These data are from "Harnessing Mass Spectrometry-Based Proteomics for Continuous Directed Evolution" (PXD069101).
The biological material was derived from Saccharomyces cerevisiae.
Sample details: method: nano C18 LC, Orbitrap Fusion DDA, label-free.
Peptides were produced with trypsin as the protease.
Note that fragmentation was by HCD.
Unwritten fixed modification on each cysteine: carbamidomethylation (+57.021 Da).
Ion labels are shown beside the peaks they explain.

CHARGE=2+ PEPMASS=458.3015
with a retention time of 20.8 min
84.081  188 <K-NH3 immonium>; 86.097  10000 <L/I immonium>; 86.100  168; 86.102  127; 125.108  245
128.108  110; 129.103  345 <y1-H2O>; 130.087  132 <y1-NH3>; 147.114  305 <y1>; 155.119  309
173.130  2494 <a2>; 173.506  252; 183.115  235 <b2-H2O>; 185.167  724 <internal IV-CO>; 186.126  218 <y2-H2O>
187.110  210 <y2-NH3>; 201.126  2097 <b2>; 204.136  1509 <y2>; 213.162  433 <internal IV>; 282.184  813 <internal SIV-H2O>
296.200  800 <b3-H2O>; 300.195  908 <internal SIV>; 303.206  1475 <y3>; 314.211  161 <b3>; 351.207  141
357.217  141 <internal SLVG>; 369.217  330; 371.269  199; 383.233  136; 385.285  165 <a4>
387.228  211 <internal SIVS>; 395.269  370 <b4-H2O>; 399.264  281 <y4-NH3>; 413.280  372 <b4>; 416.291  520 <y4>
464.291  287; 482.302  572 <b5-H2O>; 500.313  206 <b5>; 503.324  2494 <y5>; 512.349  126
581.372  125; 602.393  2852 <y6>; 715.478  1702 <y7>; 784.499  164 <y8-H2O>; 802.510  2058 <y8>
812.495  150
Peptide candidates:
1) LSIVSLVGK (0.99)
Modifications: none
Error: +9.1 ppm
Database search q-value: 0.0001
Protein match: Aspartokinase (HOM3, P10869)
Protein positions: 437-445
Taxon: Saccharomyces cerevisiae
Observed mass: 914.588 Da
Stretches of unproven order: none